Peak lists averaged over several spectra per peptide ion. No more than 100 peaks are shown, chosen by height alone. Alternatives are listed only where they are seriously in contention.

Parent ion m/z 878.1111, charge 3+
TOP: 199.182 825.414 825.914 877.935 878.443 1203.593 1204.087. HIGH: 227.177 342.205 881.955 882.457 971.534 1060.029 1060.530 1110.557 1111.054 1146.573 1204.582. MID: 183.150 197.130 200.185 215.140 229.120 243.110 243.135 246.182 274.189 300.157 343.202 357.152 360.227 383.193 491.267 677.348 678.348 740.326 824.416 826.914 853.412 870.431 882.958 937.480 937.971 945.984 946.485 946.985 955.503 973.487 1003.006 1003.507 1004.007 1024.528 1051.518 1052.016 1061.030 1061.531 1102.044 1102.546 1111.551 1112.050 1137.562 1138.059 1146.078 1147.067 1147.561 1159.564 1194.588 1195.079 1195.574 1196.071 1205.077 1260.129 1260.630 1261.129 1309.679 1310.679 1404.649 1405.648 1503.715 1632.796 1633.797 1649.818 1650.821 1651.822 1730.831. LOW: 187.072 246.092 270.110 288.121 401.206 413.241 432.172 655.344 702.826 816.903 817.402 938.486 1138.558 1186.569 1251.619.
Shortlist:
- ILDATNNQLPQDRESLFWMNVK (prob. 99%)
Modified residues: none
Molecular formula: C116H182N32O36S
Matched intensity: 79%
Protein match: Chaperone protein FimC (fimC, P31697)
Taxon: Escherichia coli
Residues whose order the peaks leave open: P10-D12, R13-E14, S15-L16, V21-K22
Assignments:
ion	m/z
internal DA	187.072
a2	199.182
a2 isotope	200.185
b2	227.177
internal LD	229.120
internal NQ	243.110
internal MN	246.092
y2	246.182
internal DAT-H2O	270.110
internal DAT	288.121
internal LDA	300.157
b3	342.205
y3-NH3	343.202
internal NNQ	357.152
y3	360.227
internal LDAT	401.206
b4	413.241
internal WMN	432.172
y4	491.267
y10++	655.344
y5	677.348
y5 isotope	678.348
y13-NH3++	816.903
y13-NH3++ isotope	817.402
y6	824.416
y13++	825.414
y13++ isotope	825.914
b8-NH3	853.412
b8	870.431
y14++	881.955
y14++ isotope	882.457
y14++ 2nd isotope	882.958
y15++	945.984
y15++ isotope	946.485
y15++ 2nd isotope	946.985
y16++	1003.006
y16++ isotope	1003.507
y16++ 2nd isotope	1004.007
y8	1024.528
y17-NH3++	1051.518
y17-NH3++ isotope	1052.016
y17++	1060.029
y17++ isotope	1060.530
y17++ 2nd isotope	1061.030
y17++ 3rd isotope	1061.531
y18-NH3++	1102.044
y18-NH3++ isotope	1102.546
y18++	1110.557
y18++ isotope	1111.054
y18++ 2nd isotope	1111.551
y18++ 3rd isotope	1112.050
y19-NH3++	1137.562
y19-NH3++ isotope	1138.059
y19-NH3++ 2nd isotope	1138.558
y19++	1146.078
y19++ isotope	1146.573
y19++ 2nd isotope	1147.067
y19++ 3rd isotope	1147.561
y20-H2O++	1194.588
y20-NH3++	1195.079
y20-NH3++ isotope	1195.574
y20-NH3++ 2nd isotope	1196.071
y20++	1203.593
y20++ isotope	1204.087
y20++ 2nd isotope	1204.582
y20++ 3rd isotope	1205.077
y21-NH3++	1251.619
y21++	1260.129
y21++ isotope	1260.630
y21++ 2nd isotope	1261.129
y10	1309.679
y10 isotope	1310.679
y13-NH3	1632.796
y13-NH3 isotope	1633.797
y13	1649.818
y13 isotope	1650.821
y13 2nd isotope	1651.822

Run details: Derived from Escherichia coli. The data were collected using HCD fragmentation.